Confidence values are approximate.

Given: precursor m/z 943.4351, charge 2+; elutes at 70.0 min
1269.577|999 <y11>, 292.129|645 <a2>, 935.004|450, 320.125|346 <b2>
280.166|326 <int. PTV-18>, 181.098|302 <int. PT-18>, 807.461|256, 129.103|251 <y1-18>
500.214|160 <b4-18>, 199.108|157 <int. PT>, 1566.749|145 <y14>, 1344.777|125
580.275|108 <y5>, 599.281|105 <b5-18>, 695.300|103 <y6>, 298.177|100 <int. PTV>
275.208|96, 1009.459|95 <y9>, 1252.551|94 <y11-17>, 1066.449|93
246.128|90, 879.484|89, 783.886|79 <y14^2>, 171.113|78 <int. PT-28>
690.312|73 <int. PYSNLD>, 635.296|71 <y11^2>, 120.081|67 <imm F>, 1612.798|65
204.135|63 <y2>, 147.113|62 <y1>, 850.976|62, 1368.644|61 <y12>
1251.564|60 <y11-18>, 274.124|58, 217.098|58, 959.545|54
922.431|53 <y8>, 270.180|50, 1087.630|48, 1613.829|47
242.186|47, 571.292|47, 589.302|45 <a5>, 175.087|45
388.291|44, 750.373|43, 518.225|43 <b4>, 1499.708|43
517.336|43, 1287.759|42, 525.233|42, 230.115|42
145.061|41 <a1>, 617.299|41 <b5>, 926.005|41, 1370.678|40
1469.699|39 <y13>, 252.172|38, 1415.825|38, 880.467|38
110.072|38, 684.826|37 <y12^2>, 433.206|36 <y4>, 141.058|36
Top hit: D[Carbamidomethyl]FPTVPYSNLDFNDGK
How sure: 0.55
Next best: [Carbamidomethyl]-DFPTVPYSNLDFNDGK (0.15)
Localization is not certain.
Measured neutral mass: 1884.856 Da

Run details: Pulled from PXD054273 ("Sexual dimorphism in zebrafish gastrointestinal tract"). The origin of the sample is Danio rerio. The enzyme used for digestion was trypsin. These are HCD spectra acquired on Q Exactive HF.